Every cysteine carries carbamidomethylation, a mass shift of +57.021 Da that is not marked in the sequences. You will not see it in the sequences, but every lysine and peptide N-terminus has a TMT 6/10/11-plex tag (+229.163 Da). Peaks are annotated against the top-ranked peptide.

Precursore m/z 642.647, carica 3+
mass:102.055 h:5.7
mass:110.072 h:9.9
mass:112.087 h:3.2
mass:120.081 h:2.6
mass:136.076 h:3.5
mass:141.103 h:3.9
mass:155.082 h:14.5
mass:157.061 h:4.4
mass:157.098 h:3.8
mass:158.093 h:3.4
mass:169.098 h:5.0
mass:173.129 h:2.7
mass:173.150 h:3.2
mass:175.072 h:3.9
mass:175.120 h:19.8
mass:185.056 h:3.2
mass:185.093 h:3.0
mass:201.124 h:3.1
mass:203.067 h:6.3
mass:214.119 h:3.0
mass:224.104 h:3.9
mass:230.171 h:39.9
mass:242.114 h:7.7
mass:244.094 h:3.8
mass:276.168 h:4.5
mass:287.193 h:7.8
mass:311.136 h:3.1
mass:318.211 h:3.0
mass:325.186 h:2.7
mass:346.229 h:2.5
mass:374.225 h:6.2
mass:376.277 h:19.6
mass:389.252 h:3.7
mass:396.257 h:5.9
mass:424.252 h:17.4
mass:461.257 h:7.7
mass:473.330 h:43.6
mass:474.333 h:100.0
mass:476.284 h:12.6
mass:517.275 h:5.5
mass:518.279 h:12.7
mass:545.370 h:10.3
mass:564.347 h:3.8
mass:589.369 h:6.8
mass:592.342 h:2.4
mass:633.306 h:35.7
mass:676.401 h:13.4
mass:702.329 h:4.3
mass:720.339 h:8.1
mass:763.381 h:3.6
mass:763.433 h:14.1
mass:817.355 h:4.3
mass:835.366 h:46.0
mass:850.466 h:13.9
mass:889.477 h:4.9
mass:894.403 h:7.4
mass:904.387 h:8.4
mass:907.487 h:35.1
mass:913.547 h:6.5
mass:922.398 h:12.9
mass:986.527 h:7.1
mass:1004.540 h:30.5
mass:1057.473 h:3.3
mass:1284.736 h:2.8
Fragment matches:
112.087: immonium R-NH3
155.082: int. PG
157.061: int. SS-H2O
157.098: int. SP-CO
158.093: y1-NH3
173.129: int. SL-CO
175.072: int. SS
175.120: y1
185.056: int. DS-H2O
185.093: int. SP
201.124: int. SL
203.067: int. DS
224.104: int. SPG-H2O
230.171: whole tag
242.114: int. SPG
276.168: y2
287.193: b1
346.229: a2
374.225: b2
389.252: y3
461.257: b3
476.284: y4
518.279: b4
589.369: y5
633.306: b5
676.401: y6
702.329: b6-H2O
720.339: b6
763.433: y7
817.355: b7-H2O
835.366: b7
850.466: y8
889.477: y9-H2O
894.403: a8
904.387: b8-H2O
907.487: y9
922.398: b8
986.527: y10-H2O
1004.540: y10
Candidates: {"GSSGDSDSPGSSSLSLTR": "99%"}
Modifications: only the fixed ones; Chemical formula: C73[13C]4H129N22[15N]O34; Calculated monoisotopic mass: 1924.9177 Da; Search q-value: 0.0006; Protein: SH3 and PX domain-containing protein 2A (SH3PXD2A, Q5TCZ1); Position in protein: 637-654; Order not shown by the fragments: none

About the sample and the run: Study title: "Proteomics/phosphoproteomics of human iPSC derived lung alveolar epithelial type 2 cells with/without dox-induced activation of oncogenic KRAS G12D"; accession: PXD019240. The sample was obtained from Homo sapiens. Conditions of this sample: strain: iPSC line with NKX2-1 GFP and SFTPC tdTomato reporters; material: iPSC-derived alveolar epithelial type 2 cells; genotype: doxycycline-inducible KRAS G12D in AAVS1; extract: whole proteome; tmt mix: doxycycline vs vehicle. Protease used: trypsin. Spectra from Q Exactive HF-X. Peaks come from MaxQuant's processed lists, in which most multiply charged fragments are given as 1+.